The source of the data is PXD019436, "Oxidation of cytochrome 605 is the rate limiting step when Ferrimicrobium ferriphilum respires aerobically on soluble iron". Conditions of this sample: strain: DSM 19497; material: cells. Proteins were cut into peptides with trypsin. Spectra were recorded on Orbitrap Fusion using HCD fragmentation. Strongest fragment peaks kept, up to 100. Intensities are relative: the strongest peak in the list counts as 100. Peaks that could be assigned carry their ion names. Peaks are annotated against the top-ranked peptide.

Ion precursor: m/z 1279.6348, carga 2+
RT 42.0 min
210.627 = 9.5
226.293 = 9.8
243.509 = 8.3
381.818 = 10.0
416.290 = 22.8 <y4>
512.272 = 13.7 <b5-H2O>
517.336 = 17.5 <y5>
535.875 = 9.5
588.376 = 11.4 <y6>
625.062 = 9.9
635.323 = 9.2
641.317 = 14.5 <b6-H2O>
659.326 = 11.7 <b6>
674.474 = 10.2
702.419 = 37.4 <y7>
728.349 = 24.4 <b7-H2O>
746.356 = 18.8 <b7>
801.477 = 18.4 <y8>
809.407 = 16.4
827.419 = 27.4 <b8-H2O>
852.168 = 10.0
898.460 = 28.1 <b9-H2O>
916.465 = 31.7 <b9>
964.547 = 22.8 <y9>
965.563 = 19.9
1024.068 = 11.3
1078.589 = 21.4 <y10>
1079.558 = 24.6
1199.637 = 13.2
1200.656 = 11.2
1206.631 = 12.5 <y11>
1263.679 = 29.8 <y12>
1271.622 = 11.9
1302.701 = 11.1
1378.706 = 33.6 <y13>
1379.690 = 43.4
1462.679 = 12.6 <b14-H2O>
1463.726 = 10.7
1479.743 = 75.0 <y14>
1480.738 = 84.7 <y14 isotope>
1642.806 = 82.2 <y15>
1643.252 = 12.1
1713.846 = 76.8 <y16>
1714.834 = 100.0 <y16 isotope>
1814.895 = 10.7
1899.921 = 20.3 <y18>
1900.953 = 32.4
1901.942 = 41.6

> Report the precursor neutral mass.
Evaluating 2 × (m/z − 1.00728) gives 2557.255 Da.

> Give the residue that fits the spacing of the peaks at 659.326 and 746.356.
The spacing of 87.030 matches serine (S), whose residue mass is 87.032.

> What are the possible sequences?
N[Deamidated]LLTSESVAYTN[Deamidated]GQNYVNATGLVK
Posterior probability: 98%

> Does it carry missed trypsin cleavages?
No missed cleavages.

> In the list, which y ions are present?
y4, y5, y6, y7, y8, y9, y10, y11, y12, y13, y14, y15, y16 and y18.